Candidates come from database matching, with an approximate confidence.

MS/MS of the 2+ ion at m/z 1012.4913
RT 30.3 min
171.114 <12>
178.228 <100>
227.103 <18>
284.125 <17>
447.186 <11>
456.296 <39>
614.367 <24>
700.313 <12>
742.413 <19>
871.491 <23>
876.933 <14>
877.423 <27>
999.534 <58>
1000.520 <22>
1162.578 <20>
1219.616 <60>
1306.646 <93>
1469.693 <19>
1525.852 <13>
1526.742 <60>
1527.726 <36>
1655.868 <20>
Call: LGTPEGYSGYGAEQGTPALR
Chance of being right: 99%
Not ruled out: nothing close
Monoisotopic mass: 2022.9647 Da
Intensity explained: 63%
Bonds covered: 11 of 19
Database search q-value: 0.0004
Stretches of unproven order: L1-G2, P4-E5, G11-E13, G15-T16, P17-R20
Fragment ions: 1306.65 [y13]; 1526.74 [y15]; 1219.62 [y12]; 999.53 [y10]; 456.30 [y4]; 614.37 [y6]; 1162.58 [y11]; 1469.69 [y14]; 742.41 [y7]; 227.10 [internal PE]; 284.13 [internal PEG]; 876.93 [y17^2+]; 171.11 [b2]

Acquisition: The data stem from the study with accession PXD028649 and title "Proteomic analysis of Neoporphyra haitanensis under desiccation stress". The origin of the sample is Pyropia haitanensis. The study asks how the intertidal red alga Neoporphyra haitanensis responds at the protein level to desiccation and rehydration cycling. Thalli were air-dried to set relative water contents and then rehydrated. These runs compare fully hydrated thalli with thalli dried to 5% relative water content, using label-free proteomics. Recorded for this sample: material: thalli; treatment: hydrated (control). Enzyme: trypsin. Instrument = Orbitrap Fusion Lumos; fragmentation = HCD.